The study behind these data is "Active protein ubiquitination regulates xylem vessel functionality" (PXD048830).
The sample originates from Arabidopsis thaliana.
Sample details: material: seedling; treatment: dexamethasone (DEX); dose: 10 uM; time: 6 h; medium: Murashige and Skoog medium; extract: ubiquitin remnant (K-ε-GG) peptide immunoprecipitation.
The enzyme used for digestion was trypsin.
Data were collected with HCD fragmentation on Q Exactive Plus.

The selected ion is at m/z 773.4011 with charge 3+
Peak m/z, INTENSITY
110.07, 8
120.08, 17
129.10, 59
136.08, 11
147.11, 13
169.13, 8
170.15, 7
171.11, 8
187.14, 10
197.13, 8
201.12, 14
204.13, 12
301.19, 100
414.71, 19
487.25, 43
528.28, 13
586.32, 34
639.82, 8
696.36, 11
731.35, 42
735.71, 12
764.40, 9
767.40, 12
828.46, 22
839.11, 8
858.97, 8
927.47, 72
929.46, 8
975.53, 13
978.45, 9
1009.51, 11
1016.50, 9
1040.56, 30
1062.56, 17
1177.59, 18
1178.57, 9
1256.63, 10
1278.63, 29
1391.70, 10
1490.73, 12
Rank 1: KIGSTDEPVITDSFK[+114.0429]VGEPGK [high, 99%]
Chemical formula: C101H164N26O36
Theoretical neutral mass: 2317.1802 Da
Mass error: +0.6 ppm
Share of listed intensity explained: 84%
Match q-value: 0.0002
Labelled peaks: [(147.11, "y1"), (204.13, "y2"), (301.19, "y3"), (487.25, "y5"), (586.32, "y6"), (828.46, "y7"), (975.53, "y8"), (1062.56, "y9"), (1177.59, "y10"), (1278.63, "y11"), (639.82, "y11++"), (1391.70, "y12"), (696.36, "y12++"), (731.35, "b7"), (414.71, "b8++"), (927.47, "b9"), (1040.56, "b10"), (1256.63, "b12"), (1490.73, "b14"), (1009.51, "b18++"), (129.10, "y1-H2O"), (767.40, "prec-H2O+++"), (169.13, "int(PV-CO)"), (171.11, "int(IG)"), (197.13, "int(PV)"), (528.28, "int(K[+114.0429]VGE)"), (120.08, "immonium F")]